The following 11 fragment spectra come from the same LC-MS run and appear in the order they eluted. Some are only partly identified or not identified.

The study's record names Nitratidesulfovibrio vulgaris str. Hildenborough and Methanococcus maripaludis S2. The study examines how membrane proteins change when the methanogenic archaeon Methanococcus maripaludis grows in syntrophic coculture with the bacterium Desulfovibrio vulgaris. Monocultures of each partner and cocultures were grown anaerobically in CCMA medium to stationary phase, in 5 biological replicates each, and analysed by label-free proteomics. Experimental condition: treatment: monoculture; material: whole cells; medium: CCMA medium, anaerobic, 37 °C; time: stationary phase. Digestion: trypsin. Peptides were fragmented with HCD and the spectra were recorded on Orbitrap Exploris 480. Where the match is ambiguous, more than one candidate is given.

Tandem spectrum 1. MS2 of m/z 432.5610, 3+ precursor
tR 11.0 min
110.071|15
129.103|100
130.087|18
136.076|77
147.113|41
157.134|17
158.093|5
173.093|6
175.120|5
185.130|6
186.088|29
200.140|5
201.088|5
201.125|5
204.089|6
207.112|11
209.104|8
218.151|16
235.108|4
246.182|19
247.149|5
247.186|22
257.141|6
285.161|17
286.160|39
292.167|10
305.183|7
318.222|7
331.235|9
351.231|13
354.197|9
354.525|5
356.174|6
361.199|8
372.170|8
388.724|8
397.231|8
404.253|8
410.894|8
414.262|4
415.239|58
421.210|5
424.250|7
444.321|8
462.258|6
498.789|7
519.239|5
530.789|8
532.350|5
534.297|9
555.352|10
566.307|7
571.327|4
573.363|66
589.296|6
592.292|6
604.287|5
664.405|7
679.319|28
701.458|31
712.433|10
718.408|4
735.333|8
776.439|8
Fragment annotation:
| m/z | ion |
|---|---|
| 147.113 | y(1) |
| 218.151 | y(2) |
| 305.183 | y(3) |
| 404.253 | y(4) |
| 532.350 | y(5) |
| 776.439 | y(7) |
| 388.724 | y(7)++ |
| 462.258 | y(8)++ |
| 530.789 | y(9)++ |
| 354.197 | y(9)+++ |
| 566.307 | y(10)++ |
| 235.108 | b(2) |
| 372.170 | b(3) |
| 519.239 | b(4) |
| 129.103 | y(1)-H2O |
| 130.087 | y(1)-NH3 |
| 200.140 | y(2)-H2O |
| 201.125 | y(2)-NH3 |
| 498.789 | y(9)-CH4SO++ |
| 207.112 | a(2) |
| 410.894 | parent-CH4SO+++ |
| 356.174 | internal AHF |
| 110.071 | imm. H |
| 136.076 | imm. Y |
Match: YAHFPM(+15.99)KVSAK isolated at M+1, probability 0.90; or YAHFP(+15.99)MKVSAK isolated at M+1, probability 0.05
These differ only in where the modification sits.
Bonds covered: 9 of 10; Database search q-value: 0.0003; Precursor neutral mass: 1294.661 Da (M+1 peak)

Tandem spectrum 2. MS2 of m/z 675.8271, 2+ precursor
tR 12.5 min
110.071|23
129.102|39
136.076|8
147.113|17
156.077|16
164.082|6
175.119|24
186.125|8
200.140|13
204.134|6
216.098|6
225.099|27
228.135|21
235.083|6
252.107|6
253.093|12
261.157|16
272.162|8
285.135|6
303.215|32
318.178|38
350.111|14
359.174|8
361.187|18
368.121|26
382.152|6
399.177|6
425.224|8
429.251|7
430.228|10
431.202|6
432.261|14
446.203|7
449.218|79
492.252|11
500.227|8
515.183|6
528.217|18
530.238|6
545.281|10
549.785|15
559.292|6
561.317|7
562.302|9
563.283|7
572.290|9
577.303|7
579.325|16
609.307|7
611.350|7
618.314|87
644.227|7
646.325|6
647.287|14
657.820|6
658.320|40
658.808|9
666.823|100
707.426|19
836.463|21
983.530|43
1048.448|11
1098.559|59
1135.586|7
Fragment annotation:
| m/z | ion |
|---|---|
| 175.119 | y(1) |
| 303.215 | y(2) |
| 432.261 | y(3) |
| 579.325 | y(4) |
| 707.426 | y(5) |
| 836.463 | y(6) |
| 983.530 | y(7) |
| 1098.559 | y(8) |
| 549.785 | y(8)++ |
| 618.314 | y(9)++ |
| 253.093 | b(2) |
| 368.121 | b(3) |
| 515.183 | b(4) |
| 644.227 | b(5) |
| 1048.448 | b(8) |
| 561.317 | y(4)-H2O |
| 562.302 | y(4)-NH3 |
| 609.307 | y(9)-H2O++ |
| 235.083 | b(2)-H2O |
| 350.111 | b(3)-H2O |
| 225.099 | a(2) |
| 666.823 | parent-H2O++ |
| 110.071 | imm. H |
Match: N(+0.98)HDFEKFEKR, probability 0.99
Mass error: +2.4 ppm; Bonds covered: 9 of 9; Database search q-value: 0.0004; Precursor neutral mass: 1349.640 Da

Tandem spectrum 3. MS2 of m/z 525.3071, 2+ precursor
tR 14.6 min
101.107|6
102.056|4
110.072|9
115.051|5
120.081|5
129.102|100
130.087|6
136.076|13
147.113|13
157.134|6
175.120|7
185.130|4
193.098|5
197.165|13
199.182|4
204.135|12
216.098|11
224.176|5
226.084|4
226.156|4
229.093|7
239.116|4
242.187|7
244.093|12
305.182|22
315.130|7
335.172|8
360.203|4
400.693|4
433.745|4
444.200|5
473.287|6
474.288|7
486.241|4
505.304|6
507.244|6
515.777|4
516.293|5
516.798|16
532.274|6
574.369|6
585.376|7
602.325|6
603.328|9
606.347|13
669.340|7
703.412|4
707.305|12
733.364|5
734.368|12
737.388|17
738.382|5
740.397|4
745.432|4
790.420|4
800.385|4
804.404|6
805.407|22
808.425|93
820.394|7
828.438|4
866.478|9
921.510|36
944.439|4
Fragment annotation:
| m/z | ion |
|---|---|
| 147.113 | y(1) |
| 204.135 | y(2) |
| 305.182 | y(3) |
| 505.304 | y(5) |
| 606.347 | y(6) |
| 737.388 | y(7) |
| 808.425 | y(8) |
| 921.510 | y(9) |
| 242.187 | b(2) |
| 745.432 | b(7) |
| 129.102 | y(1)-H2O |
| 130.087 | y(1)-NH3 |
| 790.420 | y(8)-H2O |
| 224.176 | b(2)-H2O |
| 101.107 | a(1) |
Match: KIAMTSITGK, probability 0.99
Mass error: +4.4 ppm; Bonds covered: 8 of 9; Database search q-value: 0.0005; Precursor neutral mass: 1048.600 Da

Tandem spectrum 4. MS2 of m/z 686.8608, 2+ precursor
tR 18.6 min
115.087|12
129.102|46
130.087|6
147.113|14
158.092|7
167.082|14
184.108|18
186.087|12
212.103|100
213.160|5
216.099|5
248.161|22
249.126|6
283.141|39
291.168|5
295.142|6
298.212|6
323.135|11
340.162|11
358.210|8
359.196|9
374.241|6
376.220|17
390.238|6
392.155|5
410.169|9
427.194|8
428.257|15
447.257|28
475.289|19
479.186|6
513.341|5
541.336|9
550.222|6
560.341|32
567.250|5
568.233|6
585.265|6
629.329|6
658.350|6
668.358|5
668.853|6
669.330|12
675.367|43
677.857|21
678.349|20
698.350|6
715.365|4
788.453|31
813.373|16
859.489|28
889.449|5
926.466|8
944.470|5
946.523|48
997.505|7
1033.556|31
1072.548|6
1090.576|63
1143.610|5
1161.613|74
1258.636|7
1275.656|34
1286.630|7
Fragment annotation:
| m/z | ion |
|---|---|
| 147.113 | y(1) |
| 248.161 | y(2) |
| 376.220 | y(3) |
| 447.257 | y(4) |
| 560.341 | y(5) |
| 675.367 | y(6) |
| 788.453 | y(7) |
| 859.489 | y(8) |
| 946.523 | y(9) |
| 1033.556 | y(10) |
| 1090.576 | y(11) |
| 1161.613 | y(12) |
| 1275.656 | y(13) |
| 212.103 | b(2) |
| 283.141 | b(3) |
| 340.162 | b(4) |
| 427.194 | b(5) |
| 585.265 | b(7) |
| 698.350 | b(8) |
| 813.373 | b(9) |
| 926.466 | b(10) |
| 997.505 | b(11) |
| 129.102 | y(1)-H2O |
| 130.087 | y(1)-NH3 |
| 358.210 | y(3)-H2O |
| 359.196 | y(3)-NH3 |
| 1143.610 | y(12)-H2O |
| 1258.636 | y(13)-NH3 |
| 629.329 | y(13)-H2O++ |
| 323.135 | b(4)-NH3 |
| 410.169 | b(5)-NH3 |
| 567.250 | b(7)-H2O |
| 568.233 | b(7)-NH3 |
| 184.108 | a(2) |
| 677.857 | parent-H2O++ |
| 678.349 | parent-NH3++ |
| 158.092 | internal NA-CO |
| 186.087 | internal NA |
| 216.099 | internal AGS |
Match: PNAGSSAIDLAQTK, probability 0.99
Mass error: +5.6 ppm; Bonds covered: 13 of 13; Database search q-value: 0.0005; Precursor neutral mass: 1371.707 Da

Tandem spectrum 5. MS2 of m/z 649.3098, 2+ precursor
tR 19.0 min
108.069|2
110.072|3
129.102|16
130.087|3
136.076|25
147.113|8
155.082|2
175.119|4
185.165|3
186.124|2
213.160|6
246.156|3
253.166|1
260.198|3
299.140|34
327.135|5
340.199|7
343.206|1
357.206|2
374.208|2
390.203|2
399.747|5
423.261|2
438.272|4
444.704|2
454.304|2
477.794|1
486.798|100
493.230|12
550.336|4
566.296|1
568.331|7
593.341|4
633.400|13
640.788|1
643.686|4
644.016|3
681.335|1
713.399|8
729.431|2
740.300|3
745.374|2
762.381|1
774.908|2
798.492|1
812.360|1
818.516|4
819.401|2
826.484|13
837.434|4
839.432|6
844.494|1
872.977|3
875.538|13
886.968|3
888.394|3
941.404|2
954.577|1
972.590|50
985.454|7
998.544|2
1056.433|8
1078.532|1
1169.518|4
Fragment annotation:
| m/z | ion |
|---|---|
| 175.119 | y(1) |
| 566.296 | y(4) |
| 812.360 | y(6) |
| 941.404 | y(7) |
| 1056.433 | y(8) |
| 1169.518 | y(9) |
| 136.076 | imm. Y |
Match: KIDEMDEYVR, probability 0.90
Mass error: +2.3 ppm; Bonds covered: 6 of 9; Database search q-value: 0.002; Precursor neutral mass: 1296.605 Da

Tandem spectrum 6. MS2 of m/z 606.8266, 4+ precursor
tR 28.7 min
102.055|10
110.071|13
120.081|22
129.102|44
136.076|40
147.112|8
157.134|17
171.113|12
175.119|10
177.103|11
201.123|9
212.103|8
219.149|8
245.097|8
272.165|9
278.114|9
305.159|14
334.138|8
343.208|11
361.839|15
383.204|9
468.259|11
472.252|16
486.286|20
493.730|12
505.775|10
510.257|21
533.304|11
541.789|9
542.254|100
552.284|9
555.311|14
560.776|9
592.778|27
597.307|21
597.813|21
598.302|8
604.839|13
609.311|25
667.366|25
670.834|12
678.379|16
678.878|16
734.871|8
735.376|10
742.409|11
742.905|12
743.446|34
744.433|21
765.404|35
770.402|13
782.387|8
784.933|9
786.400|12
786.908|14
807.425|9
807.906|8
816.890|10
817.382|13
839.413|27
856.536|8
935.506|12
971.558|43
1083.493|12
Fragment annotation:
| m/z | ion |
|---|---|
| 175.119 | y(1) |
| 667.366 | y(7) |
| 782.387 | y(8) |
| 839.413 | y(9) |
| 493.730 | y(10)++ |
| 1083.493 | y(11) |
| 542.254 | y(11)++ |
| 361.839 | y(11)+++ |
| 592.778 | y(12)++ |
| 533.304 | b(5) |
| 743.446 | b(7) |
| 856.536 | b(8) |
| 971.558 | b(9) |
| 486.286 | b(9)++ |
| 510.257 | y(11)-CH4SO++ |
| 560.776 | y(12)-CH4SO++ |
| 784.933 | b(15)-NH3++ |
| 110.071 | imm. H |
| 136.076 | imm. Y |
Match: AGIKYPLIDVAVTPM(+15.99)GN(+0.98)GAGHAVR, probability 0.85; or none of these, probability 0.15
Mass error: +5.8 ppm; Bonds covered: 11 of 23; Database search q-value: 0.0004; Precursor neutral mass: 2423.277 Da

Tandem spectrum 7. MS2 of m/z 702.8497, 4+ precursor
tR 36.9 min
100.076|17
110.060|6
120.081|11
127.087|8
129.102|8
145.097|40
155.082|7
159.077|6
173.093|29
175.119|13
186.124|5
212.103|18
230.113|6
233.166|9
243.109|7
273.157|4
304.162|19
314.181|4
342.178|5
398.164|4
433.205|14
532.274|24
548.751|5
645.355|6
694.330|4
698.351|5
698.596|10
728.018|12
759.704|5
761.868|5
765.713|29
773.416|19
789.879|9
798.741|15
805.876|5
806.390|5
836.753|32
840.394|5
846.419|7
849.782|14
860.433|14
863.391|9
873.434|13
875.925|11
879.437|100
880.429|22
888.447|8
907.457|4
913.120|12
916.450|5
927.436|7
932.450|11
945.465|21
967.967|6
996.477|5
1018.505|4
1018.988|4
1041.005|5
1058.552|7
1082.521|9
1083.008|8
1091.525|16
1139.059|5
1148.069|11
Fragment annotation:
| m/z | ion |
|---|---|
| 175.119 | y(1) |
| 304.162 | y(2) |
| 433.205 | y(3) |
| 532.274 | y(4) |
| 645.355 | y(5) |
| 773.416 | y(7) |
| 888.447 | y(8) |
| 945.465 | y(9) |
| 1058.552 | y(10) |
| 863.391 | y(16)++ |
| 927.436 | y(17)++ |
| 1041.005 | y(19)++ |
| 694.330 | y(19)+++ |
| 1091.525 | y(20)++ |
| 728.018 | y(20)+++ |
| 1148.069 | y(21)++ |
| 765.713 | y(21)+++ |
| 798.741 | y(22)+++ |
| 836.753 | y(23)+++ |
| 860.433 | y(24)+++ |
| 879.437 | y(25)+++ |
| 913.120 | y(26)+++ |
| 173.093 | b(2) |
| 230.113 | b(3) |
| 875.925 | b(17)++ |
| 932.450 | b(18)++ |
| 1082.521 | b(22)++ |
| 1139.059 | b(23)++ |
| 314.181 | y(5)-H2O++ |
| 1083.008 | y(20)-NH3++ |
| 155.082 | b(2)-H2O |
| 212.103 | b(3)-H2O |
| 398.164 | b(5)-NH3 |
| 145.097 | a(2) |
| 698.351 | parent-H2O++++ |
| 698.596 | parent-NH3++++ |
| 159.077 | internal TG |
| 243.109 | internal GAN |
| 342.178 | internal GANV |
Match: ATGANVITNIKDLSAQDLGDAGLVEER + a calcium ion in place of two protons (+37.947 Da) (site open), probability 0.90
Precursor neutral mass: 2807.370 Da

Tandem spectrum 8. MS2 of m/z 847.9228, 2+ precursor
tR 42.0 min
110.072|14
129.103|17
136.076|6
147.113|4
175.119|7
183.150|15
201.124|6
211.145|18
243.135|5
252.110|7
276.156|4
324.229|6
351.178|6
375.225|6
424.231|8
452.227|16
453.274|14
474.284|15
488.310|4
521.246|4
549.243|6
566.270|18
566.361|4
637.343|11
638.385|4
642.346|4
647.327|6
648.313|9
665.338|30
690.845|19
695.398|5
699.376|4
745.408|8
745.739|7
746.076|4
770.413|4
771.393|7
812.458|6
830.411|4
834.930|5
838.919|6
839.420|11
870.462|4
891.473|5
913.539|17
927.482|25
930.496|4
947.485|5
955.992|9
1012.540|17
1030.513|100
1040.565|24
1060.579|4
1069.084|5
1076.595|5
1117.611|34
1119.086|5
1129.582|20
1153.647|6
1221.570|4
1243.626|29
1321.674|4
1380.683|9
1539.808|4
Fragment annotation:
| m/z | ion |
|---|---|
| 175.119 | y(1) |
| 474.284 | y(3) |
| 1030.513 | y(8) |
| 1129.582 | y(9) |
| 1243.626 | y(10) |
| 1380.683 | y(11) |
| 690.845 | y(11)++ |
| 452.227 | b(5) |
| 566.270 | b(6) |
| 665.338 | b(7) |
| 1221.570 | b(12) |
| 549.243 | b(6)-NH3 |
| 647.327 | b(7)-H2O |
| 648.313 | b(7)-NH3 |
| 424.231 | a(5) |
| 637.343 | a(7) |
| 838.919 | parent-H2O++ |
| 839.420 | parent-NH3++ |
| 252.110 | internal HN |
| 351.178 | internal HNV |
| 110.072 | imm. H |
Match: GSGIHNVPSAWDWLR, probability 0.90
Mass error: -0.8 ppm; Bonds covered: 6 of 14; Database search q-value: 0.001; Precursor neutral mass: 1693.831 Da

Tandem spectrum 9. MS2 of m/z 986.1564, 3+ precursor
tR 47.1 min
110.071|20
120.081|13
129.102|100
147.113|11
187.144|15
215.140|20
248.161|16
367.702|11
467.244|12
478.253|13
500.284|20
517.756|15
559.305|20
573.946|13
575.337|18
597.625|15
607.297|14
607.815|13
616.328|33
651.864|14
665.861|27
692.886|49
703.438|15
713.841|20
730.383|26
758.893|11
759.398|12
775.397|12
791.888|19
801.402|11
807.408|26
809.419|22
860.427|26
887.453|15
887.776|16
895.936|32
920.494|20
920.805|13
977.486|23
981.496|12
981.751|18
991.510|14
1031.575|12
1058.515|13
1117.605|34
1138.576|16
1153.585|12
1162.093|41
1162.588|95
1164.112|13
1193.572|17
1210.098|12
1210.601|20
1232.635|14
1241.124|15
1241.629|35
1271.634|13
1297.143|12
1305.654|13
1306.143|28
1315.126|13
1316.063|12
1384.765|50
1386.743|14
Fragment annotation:
| m/z | ion |
|---|---|
| 147.113 | y(1) |
| 991.510 | y(8) |
| 1138.576 | y(9) |
| 1315.126 | y(23)++ |
| 215.140 | b(2) |
| 1193.572 | b(11) |
| 129.102 | y(1)-H2O |
| 187.144 | a(2) |
| 120.081 | imm. F |
Match: ITIDGENVTLDLPENTAFMQNLQMVK plus a sodium ion in place of a proton (+21.982 Da), site not determined, probability 0.40; or none of these, probability 0.60
Precursor neutral mass: 2955.447 Da

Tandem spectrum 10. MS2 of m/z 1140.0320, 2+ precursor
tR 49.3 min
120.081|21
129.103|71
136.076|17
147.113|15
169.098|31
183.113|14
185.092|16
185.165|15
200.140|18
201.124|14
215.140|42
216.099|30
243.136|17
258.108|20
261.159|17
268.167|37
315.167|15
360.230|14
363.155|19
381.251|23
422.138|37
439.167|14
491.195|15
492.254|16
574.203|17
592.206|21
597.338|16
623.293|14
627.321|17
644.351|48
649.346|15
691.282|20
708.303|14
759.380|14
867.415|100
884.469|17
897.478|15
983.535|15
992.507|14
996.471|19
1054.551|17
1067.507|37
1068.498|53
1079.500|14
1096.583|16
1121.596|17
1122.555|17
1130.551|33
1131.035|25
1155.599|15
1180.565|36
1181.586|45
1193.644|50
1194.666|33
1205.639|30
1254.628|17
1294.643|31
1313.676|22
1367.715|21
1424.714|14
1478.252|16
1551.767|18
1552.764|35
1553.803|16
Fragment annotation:
| m/z | ion |
|---|---|
| 147.113 | y(1) |
| 492.254 | y(4) |
| 623.293 | y(5) |
| 867.415 | y(7) |
| 996.471 | y(8) |
| 1067.507 | y(9) |
| 1180.565 | y(10) |
| 1551.767 | y(13) |
| 439.167 | b(3) |
| 129.103 | y(1)-H2O |
| 422.138 | b(3)-NH3 |
| 708.303 | b(6)-H2O |
| 1079.500 | b(9)-H2O |
| 120.081 | imm. F |
| 136.076 | imm. Y |
| 1552.764 | y(13) isotope |
Match: QYM(+15.99)TSVEEIIAEPFMDVMK isolated at M+2, probability 0.99
Bonds covered: 9 of 18; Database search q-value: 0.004; Precursor neutral mass: 2278.049 Da (M+2 peak)

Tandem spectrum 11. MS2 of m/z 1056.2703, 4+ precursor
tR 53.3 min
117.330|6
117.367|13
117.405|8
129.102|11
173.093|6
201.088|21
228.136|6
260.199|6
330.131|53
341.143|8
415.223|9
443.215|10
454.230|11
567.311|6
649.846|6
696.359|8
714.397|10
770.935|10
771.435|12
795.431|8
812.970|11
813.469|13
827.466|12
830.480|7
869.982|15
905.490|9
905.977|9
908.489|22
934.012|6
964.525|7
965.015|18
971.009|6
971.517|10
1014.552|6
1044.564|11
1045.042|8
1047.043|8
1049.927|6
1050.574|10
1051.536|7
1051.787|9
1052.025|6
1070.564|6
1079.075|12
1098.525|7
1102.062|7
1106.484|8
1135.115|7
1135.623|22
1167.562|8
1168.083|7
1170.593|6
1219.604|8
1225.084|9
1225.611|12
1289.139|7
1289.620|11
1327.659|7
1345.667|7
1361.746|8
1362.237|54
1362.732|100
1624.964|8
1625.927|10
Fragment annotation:
| m/z | ion |
|---|---|
| 869.982 | y(16)++ |
| 905.490 | y(17)++ |
| 971.009 | y(18)++ |
| 1044.564 | y(19)++ |
| 1102.062 | y(20)++ |
| 1167.562 | y(21)++ |
| 1225.084 | y(22)++ |
| 1289.139 | y(23)++ |
| 1345.667 | y(24)++ |
| 1225.611 | y(33)+++ |
| 1106.484 | b(9) |
| 129.102 | y(1)-H2O |
| 1052.025 | parent-NH3++++ |
| 971.517 | y(18)++ isotope |
Match: EMTWKDSEVIVN(+0.98)VLQDMDFMAPSTVGLRPIGEENIEK, probability 0.55; or EMTWKDSEVIVNVLQDMDFMAPSTVGLRPIGEENIEK isolated at M+1, probability 0.30; or none of these, probability 0.15
The 1 Da shift has two readings: isotope or deamidation.
Precursor neutral mass: 4221.052 Da